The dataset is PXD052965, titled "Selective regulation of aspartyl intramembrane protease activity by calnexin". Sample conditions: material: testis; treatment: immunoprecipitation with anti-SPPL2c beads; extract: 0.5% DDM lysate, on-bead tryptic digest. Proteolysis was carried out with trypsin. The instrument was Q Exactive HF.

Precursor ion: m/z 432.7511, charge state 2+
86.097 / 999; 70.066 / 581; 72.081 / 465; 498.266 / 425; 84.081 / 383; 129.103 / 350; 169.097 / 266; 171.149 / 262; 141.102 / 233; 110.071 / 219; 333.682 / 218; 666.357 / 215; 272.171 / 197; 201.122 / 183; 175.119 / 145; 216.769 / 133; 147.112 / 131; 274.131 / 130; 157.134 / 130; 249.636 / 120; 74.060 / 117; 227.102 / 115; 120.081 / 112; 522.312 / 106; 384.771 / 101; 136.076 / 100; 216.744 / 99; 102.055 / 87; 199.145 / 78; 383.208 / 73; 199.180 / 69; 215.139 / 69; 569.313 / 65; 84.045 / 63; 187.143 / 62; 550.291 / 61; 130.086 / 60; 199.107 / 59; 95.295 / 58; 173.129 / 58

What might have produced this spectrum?
VVPAPEPR (almost certain)

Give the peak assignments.
- immonium P, 70.066
- immonium V, 72.081
- immonium E-H2O, 84.045
- immonium E, 102.055
- a2, 171.149
- y1, 175.119
- b2, 199.145
- y4++, 249.636
- y2, 272.171
- y6++, 333.682
- y3-H2O, 383.208
- y4, 498.266
- y6, 666.357

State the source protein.
Thyroid hormone receptor interactor 11 (Trip11, B2RY51), residues 876 to 883.

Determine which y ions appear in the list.
y1, y2, y4 and y6.

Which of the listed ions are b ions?
b2.